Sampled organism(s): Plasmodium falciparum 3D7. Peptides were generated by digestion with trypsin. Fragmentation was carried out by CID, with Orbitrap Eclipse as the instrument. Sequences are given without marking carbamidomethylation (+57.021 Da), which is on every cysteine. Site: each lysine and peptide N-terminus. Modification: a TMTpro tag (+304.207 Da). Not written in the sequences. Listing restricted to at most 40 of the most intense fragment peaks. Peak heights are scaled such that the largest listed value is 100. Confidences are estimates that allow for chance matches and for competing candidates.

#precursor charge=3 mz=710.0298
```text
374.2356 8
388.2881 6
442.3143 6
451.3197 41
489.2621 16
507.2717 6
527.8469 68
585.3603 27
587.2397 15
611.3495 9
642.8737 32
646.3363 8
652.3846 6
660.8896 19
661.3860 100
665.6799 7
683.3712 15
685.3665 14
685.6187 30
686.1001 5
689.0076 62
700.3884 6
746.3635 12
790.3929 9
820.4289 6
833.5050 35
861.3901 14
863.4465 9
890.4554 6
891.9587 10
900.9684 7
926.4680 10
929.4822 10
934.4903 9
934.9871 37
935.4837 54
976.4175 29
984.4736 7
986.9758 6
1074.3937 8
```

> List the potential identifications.
S(+79.97)QEDDDGNKK [very strong, 99%]

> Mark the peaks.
{"y2++": 442.3143, "y1+": 451.3197, "y4++": 527.8469, "y5++": 585.3603, "y6++": 642.8737, "y7++": 700.3884, "b4-H3PO4+": 746.3635, "b9-H3PO4++": 790.3929, "y9-NH3++": 820.4289, "b5-H3PO4+": 861.3901, "b6-H3PO4+": 976.4175, "b6+": 1074.3937}

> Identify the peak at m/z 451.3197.
Peak at m/z 451.3197, assigned y1+: the last residue (K), charge 1+.

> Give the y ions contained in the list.
y1, y2, y4, y5, y6 and y7.

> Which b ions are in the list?
b6.

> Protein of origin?
Protein PFC0760c (PFC0760c, O77384), residues 1049 to 1058.